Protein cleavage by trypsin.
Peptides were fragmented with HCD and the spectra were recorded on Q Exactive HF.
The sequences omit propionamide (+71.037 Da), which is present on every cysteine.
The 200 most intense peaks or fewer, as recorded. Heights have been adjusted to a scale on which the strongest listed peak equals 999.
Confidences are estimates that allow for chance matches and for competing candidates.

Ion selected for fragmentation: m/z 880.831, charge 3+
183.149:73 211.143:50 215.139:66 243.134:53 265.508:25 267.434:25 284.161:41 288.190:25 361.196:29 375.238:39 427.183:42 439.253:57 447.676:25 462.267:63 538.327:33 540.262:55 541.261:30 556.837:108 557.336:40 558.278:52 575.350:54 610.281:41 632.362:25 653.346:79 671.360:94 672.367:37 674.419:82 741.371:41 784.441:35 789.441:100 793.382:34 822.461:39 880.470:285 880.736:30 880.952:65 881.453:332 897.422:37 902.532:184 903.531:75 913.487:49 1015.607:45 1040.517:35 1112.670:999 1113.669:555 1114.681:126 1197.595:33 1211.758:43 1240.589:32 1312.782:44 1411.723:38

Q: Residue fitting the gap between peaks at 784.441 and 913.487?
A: The gap equals 129.046 and corresponds to glutamate (E), which has a residue mass of 129.043.

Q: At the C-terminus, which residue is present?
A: The residue is arginine (R).

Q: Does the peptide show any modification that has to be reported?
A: No, none.

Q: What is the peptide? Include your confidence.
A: ELSDLLIENTSLTVPILDVLSSLR
Confidence: very high

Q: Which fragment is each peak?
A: [(183.149, "internal PI-28"), (211.143, "internal PI"), (215.139, "a(2)"), (243.134, "b(2)"), (375.238, "y(3)"), (427.183, "b(4)-18"), (439.253, "internal PILD"), (462.267, "y(4)"), (538.327, "internal PILDV"), (540.262, "b(5)-18"), (541.261, "b(5)-18+i"), (556.837, "y(10)^2"), (557.336, "y(10)^2+i"), (558.278, "b(5)"), (575.350, "y(5)"), (653.346, "b(6)-18"), (671.360, "b(6)"), (672.367, "b(6)+i"), (674.419, "y(6)"), (784.441, "b(7)"), (789.441, "y(7)"), (902.532, "y(8)"), (903.531, "y(8)+i"), (913.487, "b(8)"), (1015.607, "y(9)"), (1112.670, "y(10)"), (1113.669, "y(10)+i"), (1114.681, "y(10)+2i"), (1197.595, "b(11)-18"), (1312.782, "y(12)"), (1411.723, "b(13)-18")]